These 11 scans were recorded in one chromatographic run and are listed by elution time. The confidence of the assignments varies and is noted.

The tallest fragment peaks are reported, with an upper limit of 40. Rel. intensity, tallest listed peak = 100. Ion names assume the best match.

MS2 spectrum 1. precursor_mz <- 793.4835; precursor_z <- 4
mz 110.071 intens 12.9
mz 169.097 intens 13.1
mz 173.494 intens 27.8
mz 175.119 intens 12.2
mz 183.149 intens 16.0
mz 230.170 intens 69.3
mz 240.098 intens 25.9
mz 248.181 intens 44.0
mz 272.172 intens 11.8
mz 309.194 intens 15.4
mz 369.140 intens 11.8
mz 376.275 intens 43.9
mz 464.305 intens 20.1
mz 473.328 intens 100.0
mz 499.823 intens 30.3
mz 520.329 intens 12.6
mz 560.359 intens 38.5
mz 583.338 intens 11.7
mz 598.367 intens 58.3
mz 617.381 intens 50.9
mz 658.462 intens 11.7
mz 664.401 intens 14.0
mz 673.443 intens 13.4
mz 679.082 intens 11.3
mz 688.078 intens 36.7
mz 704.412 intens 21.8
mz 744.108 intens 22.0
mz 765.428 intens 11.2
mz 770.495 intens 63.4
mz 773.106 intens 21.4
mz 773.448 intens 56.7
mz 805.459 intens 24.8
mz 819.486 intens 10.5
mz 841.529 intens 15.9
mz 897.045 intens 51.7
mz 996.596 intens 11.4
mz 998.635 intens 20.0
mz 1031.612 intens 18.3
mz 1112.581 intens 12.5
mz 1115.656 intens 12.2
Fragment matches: y1+ at 376.28; y2+ at 473.33; y3+ at 560.36; y4+ at 673.44; y5+ at 770.50; y6+ at 841.53; b2+ at 658.46; b5++ at 464.31; b6+ at 998.64; b6++ at 499.82; b11++ at 897.05; b11+++ at 598.37; b13+++ at 664.40; b14++ at 1031.61; b14+++ at 688.08; b16++ at 1115.66; b16+++ at 744.11; y3-NH3++ at 272.17; int. AP at 169.10; cleaved tag at 230.17
Leading candidate: (tmt)-K(tmt)APATAPPK(tmt)QDPTAPAVAPLSPK(tmt) at M+1 - 99%
Formula: C134[13C]16H249N31[15N]4O38
Intensity explained: 61%
Bonds covered: 13 of 22
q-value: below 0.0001

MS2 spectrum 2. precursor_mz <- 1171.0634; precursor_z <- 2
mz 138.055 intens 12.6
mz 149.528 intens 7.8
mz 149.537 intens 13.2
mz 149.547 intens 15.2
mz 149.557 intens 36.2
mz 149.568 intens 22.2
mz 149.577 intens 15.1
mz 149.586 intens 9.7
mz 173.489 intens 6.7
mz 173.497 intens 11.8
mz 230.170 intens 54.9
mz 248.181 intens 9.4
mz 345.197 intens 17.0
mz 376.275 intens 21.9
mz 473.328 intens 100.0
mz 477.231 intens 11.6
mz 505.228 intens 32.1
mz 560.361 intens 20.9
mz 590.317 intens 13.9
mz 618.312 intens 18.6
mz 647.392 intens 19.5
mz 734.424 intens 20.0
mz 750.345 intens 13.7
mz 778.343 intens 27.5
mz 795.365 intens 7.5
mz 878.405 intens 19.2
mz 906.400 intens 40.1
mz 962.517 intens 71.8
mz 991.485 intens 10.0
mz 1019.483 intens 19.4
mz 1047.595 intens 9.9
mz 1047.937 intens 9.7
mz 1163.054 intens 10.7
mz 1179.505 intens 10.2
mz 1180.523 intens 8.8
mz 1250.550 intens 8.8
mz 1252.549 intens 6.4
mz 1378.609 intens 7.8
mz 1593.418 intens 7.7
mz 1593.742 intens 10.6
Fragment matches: y1+ at 376.28; y2+ at 473.33; y3+ at 560.36; y4+ at 647.39; y5+ at 734.42; y7+ at 962.52; b1+ at 345.20; b2+ at 505.23; b3+ at 618.31; b4+ at 778.34; b5+ at 906.40; b6+ at 1019.48; b7+ at 1179.51; b8+ at 1250.55; b9+ at 1378.61; a2+ at 477.23; a3+ at 590.32; a4+ at 750.35; a5+ at 878.41; a6+ at 991.49; cleaved tag at 230.17
Leading candidate: (tmt)-DC(cam)LC(cam)QLC(cam)AQPMSSSPK(tmt) at M+1 - 99%
Formula: C90[13C]8H164N24[15N]2O31S4
Intensity explained: 71%
Bonds covered: 14 of 15
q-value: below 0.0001

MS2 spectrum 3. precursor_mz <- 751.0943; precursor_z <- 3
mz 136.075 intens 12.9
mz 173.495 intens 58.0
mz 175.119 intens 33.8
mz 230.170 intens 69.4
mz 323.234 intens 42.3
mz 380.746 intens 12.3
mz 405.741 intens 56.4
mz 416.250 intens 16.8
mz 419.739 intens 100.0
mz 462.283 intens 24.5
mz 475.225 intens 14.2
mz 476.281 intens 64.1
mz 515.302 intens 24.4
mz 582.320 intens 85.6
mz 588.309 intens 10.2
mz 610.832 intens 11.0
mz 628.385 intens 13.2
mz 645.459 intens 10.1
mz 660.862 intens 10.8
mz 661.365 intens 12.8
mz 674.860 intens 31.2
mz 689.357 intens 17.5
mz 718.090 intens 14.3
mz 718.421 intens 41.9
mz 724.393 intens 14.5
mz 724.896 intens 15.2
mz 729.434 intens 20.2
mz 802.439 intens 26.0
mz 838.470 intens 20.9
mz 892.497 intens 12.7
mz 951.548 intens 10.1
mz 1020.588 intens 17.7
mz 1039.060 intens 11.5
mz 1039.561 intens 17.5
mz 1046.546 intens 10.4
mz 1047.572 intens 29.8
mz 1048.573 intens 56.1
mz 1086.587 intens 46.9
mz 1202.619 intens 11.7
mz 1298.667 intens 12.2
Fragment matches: y1+ at 175.12; y3+ at 645.46; y3++ at 323.23; y4++ at 380.75; b2+ at 515.30; b3+ at 628.39; b4+ at 729.43; b5+ at 892.50; Y immonium at 136.08; cleaved tag at 230.17
Leading candidate: (tmt)-GK(succ)LTYTQQLEDLK(tmt)R - 90%
Formula: C94[13C]8H169N23[15N]2O31
Error: -0.7 ppm
Intensity explained: 22%
Bonds covered: 7 of 13
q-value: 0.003

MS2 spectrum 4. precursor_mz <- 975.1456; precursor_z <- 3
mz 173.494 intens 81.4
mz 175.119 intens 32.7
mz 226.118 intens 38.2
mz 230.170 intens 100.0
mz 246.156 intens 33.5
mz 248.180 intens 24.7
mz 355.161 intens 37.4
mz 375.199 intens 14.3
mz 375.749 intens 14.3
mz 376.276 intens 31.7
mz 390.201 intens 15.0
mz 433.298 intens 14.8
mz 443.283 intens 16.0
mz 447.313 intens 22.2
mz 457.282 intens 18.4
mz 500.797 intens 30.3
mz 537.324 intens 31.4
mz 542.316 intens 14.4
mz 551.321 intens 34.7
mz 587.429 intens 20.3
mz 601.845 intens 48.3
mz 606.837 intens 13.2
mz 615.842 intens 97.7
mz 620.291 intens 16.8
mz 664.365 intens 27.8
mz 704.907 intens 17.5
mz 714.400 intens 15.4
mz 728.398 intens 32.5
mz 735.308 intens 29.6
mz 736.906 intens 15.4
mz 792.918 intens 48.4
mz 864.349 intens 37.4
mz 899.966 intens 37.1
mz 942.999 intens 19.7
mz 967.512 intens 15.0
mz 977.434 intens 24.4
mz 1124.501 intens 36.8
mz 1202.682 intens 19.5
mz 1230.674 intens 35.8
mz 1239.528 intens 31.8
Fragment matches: y1+ at 175.12; y2+ at 246.16; y3+ at 375.20; y6+ at 735.31; y7+ at 864.35; y8+ at 977.43; y9+ at 1124.50; y10+ at 1239.53; b1+ at 587.43; b2++ at 375.75; b3++ at 457.28; b4++ at 500.80; b5++ at 551.32; b6+ at 1230.67; b6++ at 615.84; b7++ at 664.37; b8++ at 728.40; b9++ at 792.92; b11++ at 899.97; b5-H2O++ at 542.32; b6-H2O++ at 606.84; a6+ at 1202.68; int. PQ at 226.12; int. EPQ at 355.16; int. FLE at 390.20; cleaved tag at 230.17
Leading candidate: (tmt)-K(tmt)YYSTEPQEVDFLEC(cam)AEEAR at M+1 - 99%
Formula: C123[13C]8H198N28[15N]2O43S
Intensity explained: 70%
Bonds covered: 17 of 19
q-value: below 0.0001

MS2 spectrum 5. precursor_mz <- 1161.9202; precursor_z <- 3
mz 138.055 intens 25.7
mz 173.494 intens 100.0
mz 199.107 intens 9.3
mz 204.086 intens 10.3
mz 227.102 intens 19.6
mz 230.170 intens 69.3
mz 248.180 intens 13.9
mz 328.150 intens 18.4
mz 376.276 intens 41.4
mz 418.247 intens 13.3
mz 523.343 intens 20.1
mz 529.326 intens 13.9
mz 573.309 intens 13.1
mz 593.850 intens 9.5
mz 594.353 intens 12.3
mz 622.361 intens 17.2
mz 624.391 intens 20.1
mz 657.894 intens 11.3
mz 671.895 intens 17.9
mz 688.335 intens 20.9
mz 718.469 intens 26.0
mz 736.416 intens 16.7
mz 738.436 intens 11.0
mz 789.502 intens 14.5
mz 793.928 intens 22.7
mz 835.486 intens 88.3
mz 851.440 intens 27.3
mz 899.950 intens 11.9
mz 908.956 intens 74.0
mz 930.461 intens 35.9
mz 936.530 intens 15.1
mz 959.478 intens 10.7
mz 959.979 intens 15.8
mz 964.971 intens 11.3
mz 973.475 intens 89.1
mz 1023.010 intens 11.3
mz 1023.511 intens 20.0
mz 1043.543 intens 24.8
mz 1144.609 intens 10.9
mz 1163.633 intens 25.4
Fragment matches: y1+ at 376.28; y2+ at 523.34; y3+ at 624.39; y4+ at 738.44; y5+ at 835.49; y5++ at 418.25; y6+ at 936.53; b2+ at 718.47; b5++ at 529.33; b6++ at 593.85; b7++ at 622.36; b8++ at 671.90; b9++ at 736.42; b10++ at 793.93; b11++ at 851.44; b12++ at 908.96; b13++ at 973.48; b14++ at 1023.01; y8-H2O+ at 1144.61; y8-NH3++ at 573.31; b12-H2O++ at 899.95; b13-NH3++ at 964.97; int. TP at 199.11; int. EP at 227.10; int. PET at 328.15; cleaved tag at 230.17; b6++ isotope at 594.35; b14++ isotope at 1023.51
Leading candidate: (tmt)-MK(tmt)PIEEGVEDDDEVFEPETPNTFK(tmt) at M+1 - 99%
Formula: C146[13C]12H243N30[15N]3O52S
Intensity explained: 70%
Bonds covered: 17 of 23
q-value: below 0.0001

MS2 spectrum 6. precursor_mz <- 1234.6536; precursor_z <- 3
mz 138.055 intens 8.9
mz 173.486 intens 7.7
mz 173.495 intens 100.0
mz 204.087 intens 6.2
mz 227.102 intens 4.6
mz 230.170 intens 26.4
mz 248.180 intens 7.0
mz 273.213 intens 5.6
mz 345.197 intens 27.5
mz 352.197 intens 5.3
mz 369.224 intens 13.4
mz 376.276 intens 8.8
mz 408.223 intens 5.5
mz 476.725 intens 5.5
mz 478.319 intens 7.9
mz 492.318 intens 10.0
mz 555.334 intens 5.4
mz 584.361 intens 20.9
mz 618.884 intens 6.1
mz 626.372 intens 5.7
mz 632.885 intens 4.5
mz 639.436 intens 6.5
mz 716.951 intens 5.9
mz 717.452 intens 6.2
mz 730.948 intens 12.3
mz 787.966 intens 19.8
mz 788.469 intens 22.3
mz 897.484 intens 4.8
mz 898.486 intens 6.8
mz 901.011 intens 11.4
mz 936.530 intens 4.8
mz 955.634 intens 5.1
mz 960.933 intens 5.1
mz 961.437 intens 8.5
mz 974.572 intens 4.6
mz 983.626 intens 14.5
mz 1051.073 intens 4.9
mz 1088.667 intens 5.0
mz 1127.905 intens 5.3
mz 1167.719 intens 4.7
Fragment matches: y3+ at 369.22; y7+ at 897.48; b1+ at 345.20; b3+ at 555.33; b4+ at 626.37; b5+ at 983.63; b5++ at 492.32; b7+ at 1167.72; b7++ at 584.36; b8++ at 632.89; b10++ at 730.95; b11++ at 787.97; b13++ at 901.01; b14++ at 936.53; y3-NH3+ at 352.20; a5+ at 955.63; int. PPVN at 408.22; int. PIAK(tmt) at 639.44; cleaved tag at 230.17; b11++ isotope at 788.47; y7+ isotope at 898.49
Leading candidate: (tmt)-DPIAK(tmt)PSPPVNPEAIDTTSNSVDLTWQPPR at M+1 - 65% or (tmt)-DPIAK(tmt)PSPPVNPEAIDTTSN(deam)SVDLTWQPPR - 15% or (tmt)-DPIAK(tmt)PSPPVNPEAIDTTSNSVDLTWQ(deam)PPR - 10%
A deamidated peptide is hard to tell from a heavier isotope of the unmodified one.

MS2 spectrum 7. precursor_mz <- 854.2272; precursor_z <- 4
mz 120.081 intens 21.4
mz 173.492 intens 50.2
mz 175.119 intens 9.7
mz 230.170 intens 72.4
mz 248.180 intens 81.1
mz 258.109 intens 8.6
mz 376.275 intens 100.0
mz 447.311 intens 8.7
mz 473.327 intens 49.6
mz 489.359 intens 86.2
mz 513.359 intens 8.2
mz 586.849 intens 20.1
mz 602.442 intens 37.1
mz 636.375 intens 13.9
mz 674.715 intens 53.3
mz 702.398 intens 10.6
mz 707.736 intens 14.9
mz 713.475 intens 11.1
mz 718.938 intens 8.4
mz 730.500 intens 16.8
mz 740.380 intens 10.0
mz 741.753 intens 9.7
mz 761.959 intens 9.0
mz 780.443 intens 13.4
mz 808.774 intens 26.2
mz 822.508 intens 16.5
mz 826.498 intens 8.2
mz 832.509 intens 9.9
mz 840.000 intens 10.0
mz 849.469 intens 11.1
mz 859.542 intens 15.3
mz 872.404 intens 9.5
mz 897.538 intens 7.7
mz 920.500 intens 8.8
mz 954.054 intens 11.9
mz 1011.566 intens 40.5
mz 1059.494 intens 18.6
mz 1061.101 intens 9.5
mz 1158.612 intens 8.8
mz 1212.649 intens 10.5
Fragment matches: y1+ at 376.28; y2+ at 489.36; y3+ at 602.44; y4+ at 730.50; y5+ at 859.54; b6++ at 718.94; b8++ at 840.00; b10++ at 954.05; b10+++ at 636.38; b11++ at 1011.57; b11+++ at 674.72; b12++ at 1061.10; b12+++ at 707.74; b15++ at 1212.65; b15+++ at 808.77; y4-NH3+ at 713.48; int. EQ at 258.11; F immonium at 120.08; cleaved tag at 230.17
Leading candidate: (tmt)-EK(tmt)SEFK(tmt)LELDDVTSN(deam)MEQIIK(tmt) - 85% or (tmt)-EK(tmt)SEFK(tmt)LELDDVTSNMEQIIK(tmt) at M+1 - 5%
A deamidated peptide is hard to tell from a heavier isotope of the unmodified one.
Formula: C140[13C]16H257N29[15N]4O48S
Error: -0.8 ppm
Intensity explained: 60%
Bonds covered: 11 of 20
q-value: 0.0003

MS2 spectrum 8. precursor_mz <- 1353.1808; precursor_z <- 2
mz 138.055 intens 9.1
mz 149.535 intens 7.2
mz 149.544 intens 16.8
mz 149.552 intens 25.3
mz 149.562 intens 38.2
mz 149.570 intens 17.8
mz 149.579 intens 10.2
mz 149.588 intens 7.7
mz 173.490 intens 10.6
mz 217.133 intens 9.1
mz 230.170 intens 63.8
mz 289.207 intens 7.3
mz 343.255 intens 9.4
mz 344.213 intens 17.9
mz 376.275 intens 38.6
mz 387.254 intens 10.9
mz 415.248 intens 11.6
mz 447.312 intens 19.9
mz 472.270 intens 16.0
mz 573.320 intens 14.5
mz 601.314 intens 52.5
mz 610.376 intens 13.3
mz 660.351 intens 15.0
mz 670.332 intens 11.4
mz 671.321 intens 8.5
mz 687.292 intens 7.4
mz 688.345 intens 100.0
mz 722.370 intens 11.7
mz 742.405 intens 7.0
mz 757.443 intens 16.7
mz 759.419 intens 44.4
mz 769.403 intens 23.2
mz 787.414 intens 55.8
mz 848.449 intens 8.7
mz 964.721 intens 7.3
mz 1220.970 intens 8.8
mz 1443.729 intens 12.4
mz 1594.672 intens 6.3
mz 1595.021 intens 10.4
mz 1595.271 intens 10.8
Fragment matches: y1+ at 376.28; y2+ at 447.31; y3+ at 610.38; y4+ at 757.44; y10+ at 1443.73; y10++ at 722.37; b1+ at 344.21; b2+ at 415.25; b3+ at 472.27; b4+ at 601.31; b5+ at 688.35; b6+ at 787.41; b5-H2O+ at 670.33; b5-NH3+ at 671.32; b6-H2O+ at 769.40; a2+ at 387.25; a4+ at 573.32; a5+ at 660.35; a6+ at 759.42; int. PPESFE at 687.29; cleaved tag at 230.17
Leading candidate: (tmt)-NAGESVPFTEPPESFEFYAK(tmt) at M+1 - 99%
Formula: C120[13C]8H184N24[15N]2O38
Intensity explained: 71%
Bonds covered: 11 of 19
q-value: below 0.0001

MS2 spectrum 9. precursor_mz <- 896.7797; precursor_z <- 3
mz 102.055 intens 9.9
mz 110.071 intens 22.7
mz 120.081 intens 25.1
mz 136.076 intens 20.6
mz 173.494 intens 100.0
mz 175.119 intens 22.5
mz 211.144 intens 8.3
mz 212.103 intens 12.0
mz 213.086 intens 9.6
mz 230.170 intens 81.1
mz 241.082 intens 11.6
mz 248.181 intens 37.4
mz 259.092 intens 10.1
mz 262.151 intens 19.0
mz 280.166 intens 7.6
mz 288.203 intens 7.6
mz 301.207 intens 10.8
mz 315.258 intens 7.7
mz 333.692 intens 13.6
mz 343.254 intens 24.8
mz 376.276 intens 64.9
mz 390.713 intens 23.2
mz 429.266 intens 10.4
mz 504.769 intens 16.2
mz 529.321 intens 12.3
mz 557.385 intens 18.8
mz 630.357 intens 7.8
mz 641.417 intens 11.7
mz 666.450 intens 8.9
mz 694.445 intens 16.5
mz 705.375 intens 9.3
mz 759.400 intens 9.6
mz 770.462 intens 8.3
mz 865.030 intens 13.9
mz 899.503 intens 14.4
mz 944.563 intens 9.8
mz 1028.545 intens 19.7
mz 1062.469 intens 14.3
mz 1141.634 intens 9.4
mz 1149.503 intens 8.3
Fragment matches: y1+ at 175.12; y5+ at 630.36; y6+ at 759.40; b1+ at 343.25; b4+ at 641.42; b5+ at 770.46; b6+ at 899.50; b7+ at 1028.55; b8+ at 1141.63; a1+ at 315.26; E immonium at 102.06; cleaved tag at 230.17
Leading candidate: (tmt)-LGQLEEELEEEQSNAELLNDR at M+1 - 90%
Formula: C109[13C]4H184N29[15N]O45
Intensity explained: 29%
Bonds covered: 9 of 20
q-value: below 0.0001

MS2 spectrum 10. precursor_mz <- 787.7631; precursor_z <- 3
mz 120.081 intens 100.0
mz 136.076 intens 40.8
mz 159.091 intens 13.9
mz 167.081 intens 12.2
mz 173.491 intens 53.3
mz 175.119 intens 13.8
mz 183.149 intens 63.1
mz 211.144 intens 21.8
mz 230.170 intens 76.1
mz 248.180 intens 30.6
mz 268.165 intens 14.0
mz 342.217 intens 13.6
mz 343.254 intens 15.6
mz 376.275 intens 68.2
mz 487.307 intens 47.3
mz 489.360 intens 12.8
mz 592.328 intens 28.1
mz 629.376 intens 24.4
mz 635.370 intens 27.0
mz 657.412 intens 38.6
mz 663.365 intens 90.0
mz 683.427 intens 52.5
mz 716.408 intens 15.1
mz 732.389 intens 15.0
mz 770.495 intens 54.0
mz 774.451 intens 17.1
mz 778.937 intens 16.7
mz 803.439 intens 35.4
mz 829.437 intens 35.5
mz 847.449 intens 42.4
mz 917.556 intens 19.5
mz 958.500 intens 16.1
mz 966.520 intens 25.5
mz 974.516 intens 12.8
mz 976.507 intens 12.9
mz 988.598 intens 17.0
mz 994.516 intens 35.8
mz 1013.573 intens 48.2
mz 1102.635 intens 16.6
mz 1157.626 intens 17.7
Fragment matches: no assignments
Leading candidate: unidentified

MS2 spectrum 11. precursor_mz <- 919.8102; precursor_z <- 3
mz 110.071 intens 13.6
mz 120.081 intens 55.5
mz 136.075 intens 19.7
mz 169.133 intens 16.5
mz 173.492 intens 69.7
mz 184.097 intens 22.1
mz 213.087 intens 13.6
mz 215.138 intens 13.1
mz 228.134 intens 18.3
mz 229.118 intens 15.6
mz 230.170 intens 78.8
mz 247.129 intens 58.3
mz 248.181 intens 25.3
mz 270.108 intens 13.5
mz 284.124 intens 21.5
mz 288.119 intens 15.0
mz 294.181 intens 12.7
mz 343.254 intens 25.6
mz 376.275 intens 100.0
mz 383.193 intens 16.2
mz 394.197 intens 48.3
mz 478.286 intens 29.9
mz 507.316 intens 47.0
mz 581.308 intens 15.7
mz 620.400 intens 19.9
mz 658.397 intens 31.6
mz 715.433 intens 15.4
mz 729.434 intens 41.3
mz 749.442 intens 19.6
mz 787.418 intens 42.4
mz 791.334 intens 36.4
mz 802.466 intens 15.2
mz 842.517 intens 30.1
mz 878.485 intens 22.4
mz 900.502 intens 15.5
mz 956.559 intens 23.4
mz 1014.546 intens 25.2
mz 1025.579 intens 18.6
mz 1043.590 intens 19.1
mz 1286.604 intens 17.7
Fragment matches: y6+ at 791.33; y11+ at 1286.60; b2+ at 478.29; b5+ at 787.42; b6+ at 900.50; b7+ at 1014.55; F immonium at 120.08; cleaved tag at 230.17
Leading candidate: (tmt)-TFPPDLNFLPVPGEVLPEEC(cam)TR at M+1 - 90%
Formula: C123[13C]4H195N28[15N]O37S
Intensity explained: 26%
Bonds covered: 6 of 21
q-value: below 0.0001

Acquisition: Source species: Sus scrofa domesticus. Recorded for this sample: strain: Large White; material: myocardial tissue. Digestion: trypsin. Precursors were fragmented using HCD; instrument: Orbitrap Fusion.